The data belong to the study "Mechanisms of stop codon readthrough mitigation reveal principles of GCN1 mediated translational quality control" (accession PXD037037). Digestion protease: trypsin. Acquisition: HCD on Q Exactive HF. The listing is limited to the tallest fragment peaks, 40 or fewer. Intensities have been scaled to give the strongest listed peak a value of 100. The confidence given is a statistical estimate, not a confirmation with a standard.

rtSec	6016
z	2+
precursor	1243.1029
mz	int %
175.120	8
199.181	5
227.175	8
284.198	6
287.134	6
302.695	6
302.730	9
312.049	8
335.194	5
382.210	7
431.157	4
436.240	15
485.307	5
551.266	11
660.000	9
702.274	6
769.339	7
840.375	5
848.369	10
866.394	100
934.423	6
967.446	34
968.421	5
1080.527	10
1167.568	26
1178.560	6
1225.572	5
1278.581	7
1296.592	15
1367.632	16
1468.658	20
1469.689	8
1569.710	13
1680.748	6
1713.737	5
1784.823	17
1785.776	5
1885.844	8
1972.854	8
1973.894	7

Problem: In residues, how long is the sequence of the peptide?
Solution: The peptide has 25 residues.

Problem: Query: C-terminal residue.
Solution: The residue is lysine (K).

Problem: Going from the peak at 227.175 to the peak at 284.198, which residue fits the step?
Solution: Gap 57.023: glycine (G), residue mass 57.021.

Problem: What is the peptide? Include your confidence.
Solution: ILGTGASTSQTTAESLTPSMDTSTK (confidence 99%)

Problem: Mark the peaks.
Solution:
199.181: a2
227.175: b2
284.198: b3
287.134: int GTGA
335.194: y3
431.157: int PSMD
436.240: y4
551.266: y5
769.339: y7
848.369: y8-H2O
866.394: y8
934.423: y18-H2O^2+
967.446: y9
1080.527: y10
1167.568: y11
1278.581: y12-H2O
1296.592: y12
1367.632: y13
1468.658: y14
1569.710: y15
1680.748: y16-NH3
1784.823: y17
1885.844: y18

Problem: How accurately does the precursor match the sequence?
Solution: theoretical_mz=1243.1023; error=+0.4 ppm.

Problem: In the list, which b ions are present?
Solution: b2 and b3.